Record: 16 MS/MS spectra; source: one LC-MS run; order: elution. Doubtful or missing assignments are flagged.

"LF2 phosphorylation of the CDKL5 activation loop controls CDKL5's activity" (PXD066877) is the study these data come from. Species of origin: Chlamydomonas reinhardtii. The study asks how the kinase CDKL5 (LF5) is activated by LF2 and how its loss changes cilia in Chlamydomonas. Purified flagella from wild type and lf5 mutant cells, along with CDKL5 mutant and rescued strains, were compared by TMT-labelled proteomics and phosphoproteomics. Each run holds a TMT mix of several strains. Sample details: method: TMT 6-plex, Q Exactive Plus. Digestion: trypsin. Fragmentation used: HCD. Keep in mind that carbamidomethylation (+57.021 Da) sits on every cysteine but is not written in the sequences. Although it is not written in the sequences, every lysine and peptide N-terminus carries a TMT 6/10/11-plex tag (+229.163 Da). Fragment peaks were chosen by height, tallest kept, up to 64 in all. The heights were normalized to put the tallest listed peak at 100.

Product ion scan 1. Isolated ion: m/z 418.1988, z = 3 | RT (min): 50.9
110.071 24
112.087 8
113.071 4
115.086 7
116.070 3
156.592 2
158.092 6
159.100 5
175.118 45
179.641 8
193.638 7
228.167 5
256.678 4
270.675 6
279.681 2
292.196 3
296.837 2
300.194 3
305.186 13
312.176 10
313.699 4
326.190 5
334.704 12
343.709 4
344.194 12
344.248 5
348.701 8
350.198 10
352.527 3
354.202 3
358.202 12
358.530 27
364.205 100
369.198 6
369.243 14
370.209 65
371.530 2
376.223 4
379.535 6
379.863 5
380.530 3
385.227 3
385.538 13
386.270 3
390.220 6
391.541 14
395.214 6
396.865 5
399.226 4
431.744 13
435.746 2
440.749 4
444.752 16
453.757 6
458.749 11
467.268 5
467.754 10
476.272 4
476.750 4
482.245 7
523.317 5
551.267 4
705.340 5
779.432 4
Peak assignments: 175.118 [y1], 312.176 [y2], 156.592 [y2^2], 386.270 [b1], 193.638 [b1^2], 270.675 [b3^2], 158.092 [y1-NH3], 395.214 [y3-CH4SO], 482.245 [y4-CH4SO], 523.317 [b3-NH3], 305.186 [b4-H3PO4^2], 348.701 [b5-H3PO4^2], 385.538 [prec-H3PO4^3], 396.865 [prec-CH4SO^3], 110.071 [immonium H], 112.087 [immonium R-NH3]
Top candidate: RPGS[Phospho]SM[Oxidation]HR
Match probability: 85%
Also possible: RPGSS[Phospho]M[Oxidation]HR [10%]
The fragments leave the site open.
Mods: phosphorylation on S4 and oxidation on M6
Calculated mass: 1251.5746 Da
Source protein: Uncharacterized protein (CHLRE_07g324350v5, A0A2K3DJ93)
Observed mass: 1251.575 Da

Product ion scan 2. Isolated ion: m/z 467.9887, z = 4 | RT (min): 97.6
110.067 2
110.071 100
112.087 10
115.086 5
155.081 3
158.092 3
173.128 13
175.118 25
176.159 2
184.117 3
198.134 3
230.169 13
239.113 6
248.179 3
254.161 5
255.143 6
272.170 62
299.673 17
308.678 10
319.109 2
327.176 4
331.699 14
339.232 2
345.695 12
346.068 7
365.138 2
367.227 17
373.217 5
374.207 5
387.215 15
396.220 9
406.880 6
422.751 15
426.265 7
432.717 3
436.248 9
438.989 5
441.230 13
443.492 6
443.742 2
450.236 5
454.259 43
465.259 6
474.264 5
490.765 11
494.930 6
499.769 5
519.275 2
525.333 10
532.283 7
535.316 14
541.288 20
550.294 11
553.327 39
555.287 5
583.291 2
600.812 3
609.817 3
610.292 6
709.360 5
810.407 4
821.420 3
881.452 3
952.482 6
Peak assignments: 175.118 [y1], 272.170 [y2], 367.227 [b1], 184.117 [b1^2], 454.259 [b2], 553.327 [b3], 345.695 [b4^2], 396.220 [b5^2], 474.264 [b7^2], 158.092 [y1-NH3], 254.161 [y2-H2O], 255.143 [y2-NH3], 299.673 [y5-H3PO4^2], 881.452 [y8-H3PO4], 441.230 [y8-H3PO4^2], 490.765 [y9-H3PO4^2], 541.288 [y10-H3PO4^2], 609.817 [y11-H3PO4^2], 436.248 [b2-H2O], 535.316 [b3-H2O], 387.215 [b5-H2O^2], 465.259 [b7-H2O^2], 339.232 [a1], 426.265 [a2], 525.333 [a3], 443.492 [prec-H3PO4^4], 155.081 [int. GP], 239.113 [int. HT], 110.071 [immonium H], 112.087 [immonium R-NH3], 230.169 [tag ion], 443.742 [prec-H3PO4^4 isotope]
Top candidate: HSVHTVGPETRS[Phospho]PR
Match probability: 95%
Mods: phosphorylation on S12
Calculated mass: 1867.9257 Da
Source protein: VIT domain-containing protein (CHLRE_06g297800v5, A0A2K3DQQ3)
Observed mass: 1867.926 Da

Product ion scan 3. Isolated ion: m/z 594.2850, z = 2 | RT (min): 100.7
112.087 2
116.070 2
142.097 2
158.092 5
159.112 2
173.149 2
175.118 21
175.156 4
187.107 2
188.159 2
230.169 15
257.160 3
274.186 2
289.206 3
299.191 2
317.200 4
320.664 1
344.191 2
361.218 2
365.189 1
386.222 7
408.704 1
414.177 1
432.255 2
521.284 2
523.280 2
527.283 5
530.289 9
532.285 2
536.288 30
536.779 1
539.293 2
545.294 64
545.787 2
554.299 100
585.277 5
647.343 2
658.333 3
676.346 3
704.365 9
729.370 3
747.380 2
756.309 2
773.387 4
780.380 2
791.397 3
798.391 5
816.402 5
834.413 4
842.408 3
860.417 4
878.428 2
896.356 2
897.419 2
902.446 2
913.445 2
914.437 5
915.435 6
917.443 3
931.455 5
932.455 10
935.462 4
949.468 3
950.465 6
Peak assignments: 175.118 [y1], 274.186 [y2], 361.218 [y3], 432.255 [y4], 647.343 [y6], 704.365 [y7], 317.200 [b1], 756.309 [b5], 158.092 [y1-NH3], 257.160 [y2-NH3], 344.191 [y3-NH3], 773.387 [y8-H3PO4], 386.222 [b2-H3PO4], 658.333 [b5-H3PO4], 729.370 [b6-H3PO4], 816.402 [b7-H3PO4], 289.206 [a1], 545.294 [prec-H3PO4^2], 585.277 [prec-H2O^2], 112.087 [immonium R-NH3], 230.169 [tag ion]
Top candidate: SS[Phospho]GTNASVR
Match probability: 55%
Also possible: S[Phospho]SGTNASVR [45%]
The fragments leave the site open.
Source protein: Uncharacterized protein (CHLRE_10g450450v5, A0A2K3DB52)
Observed mass: 1186.555 Da

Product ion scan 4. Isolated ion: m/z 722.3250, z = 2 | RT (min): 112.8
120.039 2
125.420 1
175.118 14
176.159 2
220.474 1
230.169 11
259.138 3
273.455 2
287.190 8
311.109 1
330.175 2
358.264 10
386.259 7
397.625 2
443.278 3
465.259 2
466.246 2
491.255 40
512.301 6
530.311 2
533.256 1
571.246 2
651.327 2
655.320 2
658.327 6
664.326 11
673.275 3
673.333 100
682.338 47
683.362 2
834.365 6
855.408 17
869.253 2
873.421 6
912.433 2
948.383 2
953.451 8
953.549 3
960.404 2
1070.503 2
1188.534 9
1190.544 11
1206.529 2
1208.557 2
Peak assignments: 175.118 [y1], 491.255 [y5], 834.365 [y9], 287.190 [b1], 386.259 [b2], 443.278 [b3], 259.138 [y2-NH3], 330.175 [y3-NH3], 960.404 [y11-H3PO4], 512.301 [b4-H3PO4], 683.362 [b6-H3PO4], 855.408 [b8-H3PO4], 912.433 [b9-H3PO4], 1070.503 [b11-H3PO4], 358.264 [a2], 673.333 [prec-H3PO4^2], 230.169 [tag ion]
Top candidate: GVGS[Phospho]GNGDGSATR
Match probability: 99%
Mods: phosphorylation on S4
Calculated mass: 1442.6354 Da
Source protein: EF-hand domain-containing protein (CHLRE_16g652400v5, A0A2K3CSY2)
Observed mass: 1442.635 Da

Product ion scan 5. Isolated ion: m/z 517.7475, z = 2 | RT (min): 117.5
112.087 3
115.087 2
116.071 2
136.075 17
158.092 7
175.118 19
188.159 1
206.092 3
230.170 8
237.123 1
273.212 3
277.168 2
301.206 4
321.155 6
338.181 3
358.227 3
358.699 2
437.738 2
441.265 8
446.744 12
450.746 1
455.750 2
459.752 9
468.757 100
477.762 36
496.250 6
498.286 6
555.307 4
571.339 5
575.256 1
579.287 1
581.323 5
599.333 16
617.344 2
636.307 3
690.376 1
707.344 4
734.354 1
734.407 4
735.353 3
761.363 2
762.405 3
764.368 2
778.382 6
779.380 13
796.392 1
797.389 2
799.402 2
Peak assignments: 175.118 [y1], 338.181 [y2], 496.250 [y4], 301.206 [b1], 358.227 [b2], 158.092 [y1-NH3], 321.155 [y2-NH3], 579.287 [y5-H3PO4], 636.307 [y6-H3PO4], 441.265 [b3-H3PO4], 498.286 [b4-H3PO4], 599.333 [b5-H3PO4], 273.212 [a1], 468.757 [prec-H3PO4^2], 112.087 [immonium R-NH3], 136.075 [immonium Y], 230.170 [tag ion]
Top candidate: AGT[Phospho]GTYR
Match probability: 99%
Mods: phosphorylation on T3
Calculated mass: 1033.4797 Da
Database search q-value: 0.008
Source protein: Uncharacterized protein (CHLRE_17g724400v5, A8J6L0)
Observed mass: 1033.480 Da

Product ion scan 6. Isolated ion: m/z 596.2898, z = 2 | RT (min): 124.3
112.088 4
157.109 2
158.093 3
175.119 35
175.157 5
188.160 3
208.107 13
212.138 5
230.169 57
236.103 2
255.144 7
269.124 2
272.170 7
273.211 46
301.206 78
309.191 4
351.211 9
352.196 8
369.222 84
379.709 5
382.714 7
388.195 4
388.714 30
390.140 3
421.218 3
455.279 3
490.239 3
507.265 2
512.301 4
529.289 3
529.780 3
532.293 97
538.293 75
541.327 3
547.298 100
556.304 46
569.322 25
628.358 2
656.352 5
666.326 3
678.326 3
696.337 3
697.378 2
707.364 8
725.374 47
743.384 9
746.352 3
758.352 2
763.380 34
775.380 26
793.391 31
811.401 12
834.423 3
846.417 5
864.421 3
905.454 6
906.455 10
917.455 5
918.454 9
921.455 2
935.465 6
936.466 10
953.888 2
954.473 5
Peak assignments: 175.119 [y1], 272.170 [y2], 369.222 [y3], 301.206 [b1], 455.279 [b3], 512.301 [b4], 569.322 [b5], 656.352 [b6], 157.109 [y1-H2O], 158.093 [y1-NH3], 255.144 [y2-NH3], 351.211 [y3-H2O], 352.196 [y3-NH3], 696.337 [y8-H3PO4], 793.391 [y9-H3PO4], 725.374 [b7-H3PO4], 273.211 [a1], 541.327 [a5], 628.358 [a6], 547.298 [prec-H3PO4^2], 269.124 [int. PGGG], 112.088 [immonium R-NH3], 230.169 [tag ion]
Top candidate: APGGGSS[Phospho]PPR
Match probability: 99%
Mods: phosphorylation on S7
Calculated mass: 1190.5648 Da
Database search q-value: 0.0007
Source protein: Uncharacterized protein (CHLRE_15g639100v5, A0A2K3CWR1)
Observed mass: 1190.565 Da

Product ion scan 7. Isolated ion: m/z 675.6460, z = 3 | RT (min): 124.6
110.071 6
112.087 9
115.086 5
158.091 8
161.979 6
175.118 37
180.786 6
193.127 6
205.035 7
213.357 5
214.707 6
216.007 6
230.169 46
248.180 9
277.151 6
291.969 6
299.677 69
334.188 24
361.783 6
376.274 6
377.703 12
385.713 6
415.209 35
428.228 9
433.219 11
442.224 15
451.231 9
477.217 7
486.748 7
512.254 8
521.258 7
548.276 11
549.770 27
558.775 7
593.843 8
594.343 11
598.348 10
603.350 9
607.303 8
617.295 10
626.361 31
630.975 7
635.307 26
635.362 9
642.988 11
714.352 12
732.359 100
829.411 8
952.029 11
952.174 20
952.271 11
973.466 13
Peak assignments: 175.118 [y1], 548.276 [y6], 635.307 [y7], 732.359 [y8], 829.411 [y9], 415.209 [y9^2], 973.466 [y11], 598.348 [b3], 299.677 [b3^2], 158.091 [y1-NH3], 617.295 [y7-H2O], 714.352 [y8-H2O], 334.188 [b4-H3PO4^2], 377.703 [b5-H3PO4^2], 442.224 [b6-H3PO4^2], 521.258 [b8-H3PO4^2], 549.770 [b9-H3PO4^2], 642.988 [prec-H3PO4^3], 112.087 [immonium R-NH3], 230.169 [tag ion]
Top candidate: RPDS[Phospho]SEASGPPSGSASAR
Match probability: 90%
Also possible: RPDSS[Phospho]EASGPPSGSASAR [10%]
The fragments leave the site open.
Mods: phosphorylation on S4
Calculated mass: 2023.9163 Da
Source protein: Uncharacterized protein (CHLRE_12g509700v5, A8IKI6)
Observed mass: 2023.916 Da

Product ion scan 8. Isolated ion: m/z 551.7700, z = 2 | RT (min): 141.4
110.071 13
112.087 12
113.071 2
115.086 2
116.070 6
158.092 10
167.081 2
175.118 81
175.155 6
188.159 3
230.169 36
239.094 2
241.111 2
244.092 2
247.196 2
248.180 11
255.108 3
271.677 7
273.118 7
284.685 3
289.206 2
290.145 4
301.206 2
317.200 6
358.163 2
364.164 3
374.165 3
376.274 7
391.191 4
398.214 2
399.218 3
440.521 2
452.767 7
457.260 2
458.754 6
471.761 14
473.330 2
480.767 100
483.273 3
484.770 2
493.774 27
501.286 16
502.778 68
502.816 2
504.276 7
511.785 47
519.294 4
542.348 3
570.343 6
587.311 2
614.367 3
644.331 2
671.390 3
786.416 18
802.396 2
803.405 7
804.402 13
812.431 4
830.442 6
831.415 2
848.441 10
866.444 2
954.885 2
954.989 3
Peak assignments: 175.118 [y1], 290.145 [y2], 391.191 [y3], 504.276 [y4], 317.200 [b1], 158.092 [y1-NH3], 273.118 [y2-NH3], 374.165 [y3-NH3], 587.311 [y5-H3PO4], 501.286 [b3-H3PO4], 614.367 [b4-H3PO4], 830.442 [b6-H3PO4], 289.206 [a1], 502.778 [prec-H3PO4^2], 112.087 [immonium R-NH3], 230.169 [tag ion]
Top candidate: STT[Phospho]LTDR
Match probability: 75%
Also possible: ST[Phospho]TLTDR [25%]
The fragments leave the site open.
Source protein: Dynein heavy chain (CHLRE_01g021950v5, A0A2K3E6A9)
Observed mass: 1101.525 Da

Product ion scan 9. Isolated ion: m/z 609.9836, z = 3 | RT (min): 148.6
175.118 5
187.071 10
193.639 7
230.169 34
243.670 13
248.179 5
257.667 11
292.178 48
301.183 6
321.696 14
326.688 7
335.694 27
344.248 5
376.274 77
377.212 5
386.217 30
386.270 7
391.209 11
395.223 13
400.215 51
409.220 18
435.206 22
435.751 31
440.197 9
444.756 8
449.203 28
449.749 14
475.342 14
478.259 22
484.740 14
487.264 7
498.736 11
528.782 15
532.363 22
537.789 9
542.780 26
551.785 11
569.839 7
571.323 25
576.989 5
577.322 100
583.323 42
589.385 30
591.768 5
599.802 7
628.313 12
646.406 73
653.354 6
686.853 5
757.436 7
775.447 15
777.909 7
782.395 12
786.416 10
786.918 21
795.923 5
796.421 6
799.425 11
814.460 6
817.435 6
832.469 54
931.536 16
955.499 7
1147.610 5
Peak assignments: 376.274 [y1], 475.342 [y2], 532.363 [y3], 589.385 [y4], 646.406 [y5], 775.447 [y6], 832.469 [y7], 931.536 [y8], 1147.610 [y10], 386.270 [b1], 193.639 [b1^2], 257.667 [b2^2], 449.203 [b5^2], 498.736 [b6^2], 591.768 [b8^2], 757.436 [y6-H2O], 814.460 [y7-H2O], 292.178 [b3-H3PO4^2], 335.694 [b4-H3PO4^2], 799.425 [b5-H3PO4], 400.215 [b5-H3PO4^2], 440.197 [b5-H2O^2], 449.749 [b6-H3PO4^2], 478.259 [b7-H3PO4^2], 542.780 [b8-H3PO4^2], 599.802 [b10-H3PO4^2], 628.313 [b11-H3PO4^2], 577.322 [prec-H3PO4^3], 187.071 [int. GE], 230.169 [tag ion]
Top candidate: RQS[Phospho]SEVGEGGGVK
Match probability: 90%
Also possible: RQSS[Phospho]EVGEGGGVK [10%]
The fragments leave the site open.
Mods: phosphorylation on S3
Calculated mass: 1826.9293 Da
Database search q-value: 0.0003
Source protein: Cyclic nucleotide-binding domain-containing protein (CHLRE_02g093850v5, A0A2K3E1G8)
Observed mass: 1826.929 Da

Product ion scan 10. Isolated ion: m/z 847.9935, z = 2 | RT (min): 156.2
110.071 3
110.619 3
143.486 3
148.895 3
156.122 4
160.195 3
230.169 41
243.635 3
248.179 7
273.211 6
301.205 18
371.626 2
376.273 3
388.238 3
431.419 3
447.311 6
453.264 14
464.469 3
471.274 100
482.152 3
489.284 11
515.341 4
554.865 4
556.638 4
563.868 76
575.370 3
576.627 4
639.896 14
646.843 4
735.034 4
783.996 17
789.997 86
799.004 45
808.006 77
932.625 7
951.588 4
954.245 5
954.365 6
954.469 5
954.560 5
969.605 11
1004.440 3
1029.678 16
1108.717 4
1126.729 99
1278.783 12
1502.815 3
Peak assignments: 376.273 [y1], 447.311 [y2], 575.370 [y4], 932.625 [y5], 1029.678 [y6], 515.341 [y6^2], 1126.729 [y7], 563.868 [y7^2], 301.205 [b1], 388.238 [b2], 471.274 [b3-H3PO4], 273.211 [a1], 799.004 [prec-H3PO4^2], 230.169 [tag ion]
Top candidate: AST[Phospho]PPKGAAK
Match probability: 99%
Mods: phosphorylation on T3
Calculated mass: 1693.9737 Da
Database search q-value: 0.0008
Source protein: Uncharacterized protein (CHLRE_01g025400v5, A0A2K3E6E5)
Observed mass: 1693.972 Da

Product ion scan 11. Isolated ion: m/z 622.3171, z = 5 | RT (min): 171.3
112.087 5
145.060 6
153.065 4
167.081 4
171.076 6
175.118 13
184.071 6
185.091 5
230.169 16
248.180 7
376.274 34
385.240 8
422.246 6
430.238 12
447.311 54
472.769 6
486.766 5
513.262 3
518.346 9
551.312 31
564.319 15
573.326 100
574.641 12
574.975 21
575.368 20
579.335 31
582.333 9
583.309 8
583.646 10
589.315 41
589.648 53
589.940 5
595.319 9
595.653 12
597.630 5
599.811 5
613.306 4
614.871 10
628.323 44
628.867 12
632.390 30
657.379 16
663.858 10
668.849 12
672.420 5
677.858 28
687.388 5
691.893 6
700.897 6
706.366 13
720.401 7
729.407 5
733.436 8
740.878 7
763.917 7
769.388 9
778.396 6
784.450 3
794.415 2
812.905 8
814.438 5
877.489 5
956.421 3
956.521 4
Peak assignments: 376.274 [y1], 447.311 [y2], 518.346 [y3], 575.368 [y4], 632.390 [y5], 733.436 [y6], 877.489 [y8], 599.811 [b8^2], 628.323 [b9^2], 677.858 [b10^2], 706.366 [b11^2], 778.396 [b13^2], 430.238 [y8-H2O^2], 579.335 [b9-H3PO4^2], 628.867 [b10-H3PO4^2], 668.849 [b10-H2O^2], 657.379 [b11-H3PO4^2], 700.897 [b12-H3PO4^2], 740.878 [b12-H2O^2], 729.407 [b13-H3PO4^2], 769.388 [b13-H2O^2], 812.905 [b14-H2O^2], 145.060 [int. GS], 230.169 [tag ion]
Top candidate: KVSSS[Phospho]GGGGVGSGSTTAGGGGSGSTGGAAK
Match probability: 35%
Also possible: KVSS[Phospho]SGGGGVGSGSTTAGGGGSGSTGGAAK [35%]; KVS[Phospho]SSGGGGVGSGSTTAGGGGSGSTGGAAK [20%]
The fragments leave the site open.
Source protein: PLAT domain-containing protein (CHLRE_03g166800v5, A0A2K3DWS6)
Observed mass: 3106.549 Da

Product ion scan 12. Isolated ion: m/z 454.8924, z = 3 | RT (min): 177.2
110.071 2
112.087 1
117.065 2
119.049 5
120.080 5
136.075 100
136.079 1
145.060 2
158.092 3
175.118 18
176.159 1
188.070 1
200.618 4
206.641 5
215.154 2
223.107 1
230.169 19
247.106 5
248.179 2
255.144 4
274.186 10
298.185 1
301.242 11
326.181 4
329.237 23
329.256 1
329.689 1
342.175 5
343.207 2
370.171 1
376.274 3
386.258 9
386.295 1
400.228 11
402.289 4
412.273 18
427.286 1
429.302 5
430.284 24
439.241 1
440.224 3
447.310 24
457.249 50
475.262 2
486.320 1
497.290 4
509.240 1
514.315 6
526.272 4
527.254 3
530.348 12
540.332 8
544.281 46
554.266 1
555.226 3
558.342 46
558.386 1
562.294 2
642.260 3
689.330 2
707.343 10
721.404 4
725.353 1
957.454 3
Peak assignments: 175.118 [y1], 274.186 [y2], 555.226 [y5], 642.260 [y6], 329.237 [b1], 430.284 [b2], 558.342 [b3], 721.404 [b4], 158.092 [y1-NH3], 343.207 [y3-H3PO4], 400.228 [y4-H3PO4], 200.618 [y4-H3PO4^2], 457.249 [y5-H3PO4], 544.281 [y6-H3PO4], 707.343 [y7-H3PO4], 412.273 [b2-H2O], 540.332 [b3-H2O], 301.242 [a1], 402.289 [a2], 530.348 [a3], 117.065 [int. SG-CO], 145.060 [int. SG], 112.087 [immonium R-NH3], 136.075 [immonium Y], 230.169 [tag ion]
Top candidate: VTQYSGGS[Phospho]VR
Match probability: 99%
Mods: phosphorylation on S8
Calculated mass: 1361.6543 Da
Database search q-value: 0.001
Observed mass: 1361.655 Da

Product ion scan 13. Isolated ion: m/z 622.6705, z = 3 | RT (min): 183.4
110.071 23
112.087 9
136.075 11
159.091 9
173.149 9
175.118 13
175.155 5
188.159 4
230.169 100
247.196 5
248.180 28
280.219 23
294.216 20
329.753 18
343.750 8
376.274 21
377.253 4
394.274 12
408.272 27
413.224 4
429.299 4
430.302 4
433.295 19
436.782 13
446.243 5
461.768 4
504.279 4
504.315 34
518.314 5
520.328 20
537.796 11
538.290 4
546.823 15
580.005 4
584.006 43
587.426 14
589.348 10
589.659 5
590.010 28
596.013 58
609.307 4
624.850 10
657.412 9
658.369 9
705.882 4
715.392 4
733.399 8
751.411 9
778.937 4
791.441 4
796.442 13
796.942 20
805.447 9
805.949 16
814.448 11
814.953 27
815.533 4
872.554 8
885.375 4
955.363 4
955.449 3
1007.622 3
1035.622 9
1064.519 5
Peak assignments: 376.274 [y1], 433.295 [y2], 520.328 [y3], 587.426 [b1], 294.216 [b1^2], 343.750 [b2^2], 815.533 [b3], 408.272 [b3^2], 872.554 [b4], 436.782 [b4^2], 1035.622 [b5], 518.314 [b5^2], 546.823 [b6^2], 589.348 [y4-H3PO4], 733.399 [y6-H3PO4], 624.850 [b8-H3PO4^2], 1007.622 [a5], 590.010 [prec-H3PO4^3], 136.075 [immonium Y], 230.169 [tag ion]
Top candidate: KVEGYGSS[Phospho]SGK
Match probability: 85%
Also possible: KVEGYGS[Phospho]SSGK [15%]
The fragments leave the site open.
Mods: phosphorylation on S8
Calculated mass: 1864.9904 Da
Observed mass: 1864.990 Da

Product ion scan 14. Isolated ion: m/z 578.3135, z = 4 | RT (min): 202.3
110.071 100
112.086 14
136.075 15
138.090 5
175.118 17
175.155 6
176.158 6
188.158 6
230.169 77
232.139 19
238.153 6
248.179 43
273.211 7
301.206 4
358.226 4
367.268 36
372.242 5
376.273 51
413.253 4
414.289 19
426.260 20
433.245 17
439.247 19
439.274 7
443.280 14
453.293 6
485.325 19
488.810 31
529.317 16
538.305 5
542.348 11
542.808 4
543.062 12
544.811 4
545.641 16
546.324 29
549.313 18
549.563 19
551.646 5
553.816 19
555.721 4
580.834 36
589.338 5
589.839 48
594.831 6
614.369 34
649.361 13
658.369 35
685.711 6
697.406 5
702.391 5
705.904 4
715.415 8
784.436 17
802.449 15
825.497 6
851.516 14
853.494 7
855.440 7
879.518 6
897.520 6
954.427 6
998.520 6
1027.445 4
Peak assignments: 376.273 [y1], 367.268 [y2^2], 453.293 [y4^2], 488.810 [y5^2], 546.324 [y6^2], 414.289 [b2], 485.325 [b3], 614.369 [b4], 715.415 [b5], 802.449 [b6], 580.834 [y7-H3PO4^2], 649.361 [y8-H3PO4^2], 705.904 [y9-H3PO4^2], 697.406 [b5-H2O], 784.436 [b6-H2O], 897.520 [b7-H2O], 553.816 [prec-H3PO4^4], 110.071 [immonium H], 230.169 [tag ion]
Top candidate: LAAETSIHS[Phospho]DAGDKK
Match probability: 95%
Mods: phosphorylation on S9
Calculated mass: 2309.2237 Da
Source protein: adenylate kinase (CHLRE_06g249900v5, A8HYW3)
Observed mass: 2309.225 Da

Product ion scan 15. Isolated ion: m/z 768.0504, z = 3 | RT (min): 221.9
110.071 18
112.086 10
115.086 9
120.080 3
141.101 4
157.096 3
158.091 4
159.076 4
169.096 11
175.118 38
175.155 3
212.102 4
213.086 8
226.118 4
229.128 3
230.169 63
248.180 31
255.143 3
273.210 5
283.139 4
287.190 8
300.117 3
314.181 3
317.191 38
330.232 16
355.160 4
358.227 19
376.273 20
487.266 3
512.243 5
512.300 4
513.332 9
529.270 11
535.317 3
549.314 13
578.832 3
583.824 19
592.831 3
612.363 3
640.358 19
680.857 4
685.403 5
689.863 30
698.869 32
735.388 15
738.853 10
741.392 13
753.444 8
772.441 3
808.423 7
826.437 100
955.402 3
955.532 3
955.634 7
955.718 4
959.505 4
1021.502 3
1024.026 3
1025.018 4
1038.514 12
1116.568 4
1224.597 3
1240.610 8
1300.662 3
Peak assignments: 175.118 [y1], 317.191 [y3], 529.270 [y5], 826.437 [y8], 1038.514 [y10], 287.190 [b1], 358.227 [b2], 512.300 [b4], 640.358 [b5], 753.444 [b6], 549.314 [b9^2], 738.853 [b12^2], 158.091 [y1-NH3], 229.128 [y2-NH3], 512.243 [y5-NH3], 808.423 [y8-H2O], 583.824 [b10-H3PO4^2], 689.863 [b12-H3PO4^2], 330.232 [a2], 612.363 [a5], 735.388 [prec-H3PO4^3], 141.101 [int. AP-CO], 169.096 [int. AP], 213.086 [int. PD], 226.118 [int. APG], 283.139 [int. PGQ], 300.117 [int. SPD], 355.160 [int. PDAA], 112.086 [immonium R-NH3], 230.169 [tag ion]
Top candidate: GAPGQLTSRS[Phospho]PDPLSPDAAR
Match probability: 98%
Mods: phosphorylation on S10
Calculated mass: 2301.1317 Da
Source protein: Uncharacterized protein (CHLRE_06g278253v5, A0A2K3DPA1)
Observed mass: 2301.129 Da

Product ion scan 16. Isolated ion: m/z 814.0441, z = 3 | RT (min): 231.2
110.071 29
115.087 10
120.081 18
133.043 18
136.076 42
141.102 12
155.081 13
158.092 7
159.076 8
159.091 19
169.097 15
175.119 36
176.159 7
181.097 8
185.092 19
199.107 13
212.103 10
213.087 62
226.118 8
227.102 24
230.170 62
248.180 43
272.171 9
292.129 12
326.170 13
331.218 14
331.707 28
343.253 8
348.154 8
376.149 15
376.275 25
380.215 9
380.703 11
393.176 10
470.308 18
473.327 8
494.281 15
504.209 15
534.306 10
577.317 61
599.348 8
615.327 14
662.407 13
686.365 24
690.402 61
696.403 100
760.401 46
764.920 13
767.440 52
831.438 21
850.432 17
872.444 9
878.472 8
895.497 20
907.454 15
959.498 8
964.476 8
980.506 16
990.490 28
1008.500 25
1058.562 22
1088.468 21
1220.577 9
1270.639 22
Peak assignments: 175.119 [y1], 534.306 [y4], 760.401 [y6], 380.703 [y6^2], 831.438 [y7], 959.498 [y8], 331.218 [b1], 494.281 [b2], 158.092 [y1-NH3], 470.308 [y4-CH4SO], 599.348 [y5-CH4SO], 696.403 [y6-CH4SO], 767.440 [y7-CH4SO], 895.497 [y8-CH4SO], 1058.562 [y9-CH4SO], 1270.639 [y11-CH4SO], 577.317 [b3-H3PO4], 690.402 [b4-H3PO4], 850.432 [b5-H3PO4], 907.454 [b6-H3PO4], 1008.500 [b7-H3PO4], 1088.468 [b7-H2O], 1220.577 [b9-H3PO4], 326.170 [int. PEV], 376.149 [int. PDY], 504.209 [int. PDYQ], 133.043 [immonium C(cam)], 136.076 [immonium Y], 230.170 [tag ion]
Top candidate: TYT[Phospho]ICGTPDYQAPEVIM[Oxidation]R
Match probability: 99%
Mods: phosphorylation on T3 and oxidation on M17
Calculated mass: 2439.1054 Da
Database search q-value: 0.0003
Source protein: cGMP-dependent protein kinase (CPKG1, Q695H0)
Observed mass: 2439.110 Da